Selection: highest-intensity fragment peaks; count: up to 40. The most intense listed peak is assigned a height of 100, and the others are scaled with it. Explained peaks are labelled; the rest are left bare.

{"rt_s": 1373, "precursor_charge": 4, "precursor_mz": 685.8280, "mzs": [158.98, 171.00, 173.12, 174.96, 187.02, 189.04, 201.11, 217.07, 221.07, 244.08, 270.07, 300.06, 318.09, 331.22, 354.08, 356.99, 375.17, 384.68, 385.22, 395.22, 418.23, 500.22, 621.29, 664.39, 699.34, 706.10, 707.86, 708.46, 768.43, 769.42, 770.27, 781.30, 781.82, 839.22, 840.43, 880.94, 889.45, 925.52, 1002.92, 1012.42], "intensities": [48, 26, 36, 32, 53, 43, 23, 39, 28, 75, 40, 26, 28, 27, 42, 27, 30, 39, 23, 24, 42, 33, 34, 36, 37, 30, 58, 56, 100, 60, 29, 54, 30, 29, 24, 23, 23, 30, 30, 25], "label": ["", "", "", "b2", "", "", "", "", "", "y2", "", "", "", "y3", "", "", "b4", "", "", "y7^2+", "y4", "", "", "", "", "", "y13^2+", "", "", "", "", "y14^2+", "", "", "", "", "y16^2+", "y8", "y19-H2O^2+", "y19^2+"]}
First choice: SSISETLSGTDTFSSSNNHEKISSPK
Estimated probability: 0.99
PTMs: none
Elemental formula: C113H182N32O47
Monoisotopic mass: 2739.2835 Da
Error: -0.2 ppm
Backbone bonds with an ion: 11 of 25
Protein match: Cell division cycle-associated protein 2 (CDCA2, Q69YH5)
Location: 474-499
Precursor neutral mass: 2739.283 Da

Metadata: Derived from Homo sapiens. The study examines which proteins interact with serine-2-phosphorylated RNA polymerase II (Polr2a) after DNA double-strand breaks. U2OS cells were left untreated or treated with neocarzinostatin for 30 minutes or 2 hours. Lysates were immunoprecipitated with an anti-S2P-RNAPII antibody or control IgG and analysed by label-free quantitation. Digest: trypsin. Fragmentation by HCD; spectra measured on Orbitrap Fusion Lumos. MS2 resolution: low (0.5 m/z tolerance).